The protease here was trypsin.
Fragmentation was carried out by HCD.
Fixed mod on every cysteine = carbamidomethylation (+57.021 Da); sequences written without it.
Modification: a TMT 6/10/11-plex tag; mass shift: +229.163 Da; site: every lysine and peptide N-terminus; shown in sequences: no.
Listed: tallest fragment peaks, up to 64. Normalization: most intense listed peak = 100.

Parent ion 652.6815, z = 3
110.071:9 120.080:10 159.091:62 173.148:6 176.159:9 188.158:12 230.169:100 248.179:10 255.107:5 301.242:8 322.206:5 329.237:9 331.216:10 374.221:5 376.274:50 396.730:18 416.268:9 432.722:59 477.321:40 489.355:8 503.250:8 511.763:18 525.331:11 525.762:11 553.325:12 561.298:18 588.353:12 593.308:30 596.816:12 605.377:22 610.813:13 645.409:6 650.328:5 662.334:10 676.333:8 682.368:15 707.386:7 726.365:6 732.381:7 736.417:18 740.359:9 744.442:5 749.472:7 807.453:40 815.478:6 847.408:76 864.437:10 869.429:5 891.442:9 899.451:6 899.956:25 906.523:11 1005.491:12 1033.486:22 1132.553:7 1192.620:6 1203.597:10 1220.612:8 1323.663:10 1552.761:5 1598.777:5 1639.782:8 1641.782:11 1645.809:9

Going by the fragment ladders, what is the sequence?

The 3+ precursor ion, m/z 652.6815, has neutral mass 1955.023 Da.

y series, reading in from the C-terminus, initial value water plus a proton (19.018):
y1 376.274: +357.256 = K(+229.16)
y2 477.321: +101.047 = T
y3 605.377: +128.056 = Q
y4 736.417: +131.040 = M
y5 807.453: +71.036 = A
y6 906.523: +99.070 = V
Subtract the last y ion from the whole peptide (MH+): 1049.51 = an unresolved gap

b-ion series, N-terminus onward, starting at 1.007 (a proton):
b1 331.216: +330.209 = T with the terminal +229.16
b3 593.308: +262.092 = a mass that would fit D + F, or M + M
b5 864.437: +271.129 = a mass that would fit D + R
b 1220.612: +356.175 = an unresolved gap

Joining the ladders at b 864.437 and y 906.523: 186.08 = W

Reading, N- to C-terminus: T[gap 262.092][gap 271.129]WVAMQTK (unresolved stretches are given as masses).

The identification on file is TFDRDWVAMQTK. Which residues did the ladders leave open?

The gap of 262.092 is FD, calculated 262.095.
The gap of 271.129 is RD, calculated 271.128.
Calculated mass 1955.034 Da; observed 1955.023 Da.

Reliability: 99%
Peaks accounted for: {"120.080": "F immonium", "159.091": "W immonium", "230.169": "tag ion", "331.216": "b1", "376.274": "y1", "432.722": "b5^2", "477.321": "y2", "525.762": "b6^2", "588.353": "y3-NH3", "593.308": "b3", "605.377": "y3", "610.813": "b8^2", "676.333": "b9^2", "682.368": "y9^2", "732.381": "b4-NH3", "736.417": "y4", "740.359": "b10^2", "807.453": "y5", "847.408": "b5-NH3", "864.437": "b5", "906.523": "y6", "1033.486": "b6-NH3", "1132.553": "b7-NH3", "1192.620": "a8", "1203.597": "b8-NH3", "1220.612": "b8"}